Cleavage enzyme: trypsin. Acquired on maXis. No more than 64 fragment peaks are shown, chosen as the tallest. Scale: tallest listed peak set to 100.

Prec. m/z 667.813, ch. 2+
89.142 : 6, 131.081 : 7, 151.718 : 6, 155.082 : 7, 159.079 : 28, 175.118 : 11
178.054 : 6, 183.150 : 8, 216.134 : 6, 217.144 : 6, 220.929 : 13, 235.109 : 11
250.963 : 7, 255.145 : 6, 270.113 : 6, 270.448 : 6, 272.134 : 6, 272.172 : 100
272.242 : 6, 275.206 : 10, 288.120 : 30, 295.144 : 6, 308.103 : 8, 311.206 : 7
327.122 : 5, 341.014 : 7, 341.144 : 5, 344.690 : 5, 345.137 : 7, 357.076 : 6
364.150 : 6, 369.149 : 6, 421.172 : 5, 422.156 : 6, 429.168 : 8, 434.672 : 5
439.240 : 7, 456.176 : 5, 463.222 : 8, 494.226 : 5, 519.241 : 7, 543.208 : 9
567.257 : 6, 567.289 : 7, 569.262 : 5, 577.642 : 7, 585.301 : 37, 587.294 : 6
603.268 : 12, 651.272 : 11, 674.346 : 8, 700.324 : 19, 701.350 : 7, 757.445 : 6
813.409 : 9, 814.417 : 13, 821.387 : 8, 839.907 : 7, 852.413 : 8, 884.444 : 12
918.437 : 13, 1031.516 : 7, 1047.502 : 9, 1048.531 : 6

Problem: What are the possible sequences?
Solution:
#1 SAEYALDPTDPR, high

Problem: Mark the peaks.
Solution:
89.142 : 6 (?), 131.081 : 7 (a2), 151.718 : 6 (?), 155.082 : 7 (?), 159.079 : 28 (b2), 175.118 : 11 (y1)
178.054 : 6 (?), 183.150 : 8 (?), 216.134 : 6 (?), 217.144 : 6 (?), 220.929 : 13 (?), 235.109 : 11 (YA internal)
250.963 : 7 (?), 255.145 : 6 (y2-NH3), 270.113 : 6 (b3-H2O), 270.448 : 6 (?), 272.134 : 6 (?), 272.172 : 100 (y2)
272.242 : 6 (?), 275.206 : 10 (?), 288.120 : 30 (b3), 295.144 : 6 (?), 308.103 : 8 (?), 311.206 : 7 (?)
327.122 : 5 (?), 341.014 : 7 (?), 341.144 : 5 (?), 344.690 : 5 (?), 345.137 : 7 (?), 357.076 : 6 (?)
364.150 : 6 (AEY internal), 369.149 : 6 (?), 421.172 : 5 (?), 422.156 : 6 (?), 429.168 : 8 (?), 434.672 : 5 (?)
439.240 : 7 (?), 456.176 : 5 (?), 463.222 : 8 (?), 494.226 : 5 (?), 519.241 : 7 (?), 543.208 : 9 (?)
567.257 : 6 (?), 567.289 : 7 (y5-H2O), 569.262 : 5 (?), 577.642 : 7 (?), 585.301 : 37 (y5), 587.294 : 6 (?)
603.268 : 12 (?), 651.272 : 11 (?), 674.346 : 8 (?), 700.324 : 19 (y6), 701.350 : 7 (?), 757.445 : 6 (?)
813.409 : 9 (y7), 814.417 : 13 (?), 821.387 : 8 (?), 839.907 : 7 (?), 852.413 : 8 (?), 884.444 : 12 (y8)
918.437 : 13 (?), 1031.516 : 7 (?), 1047.502 : 9 (y9), 1048.531 : 6 (?)

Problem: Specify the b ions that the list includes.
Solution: b2 and b3.

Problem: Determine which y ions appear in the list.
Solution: y1, y2, y5, y6, y7, y8 and y9.

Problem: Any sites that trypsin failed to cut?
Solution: Missed cleavages: none.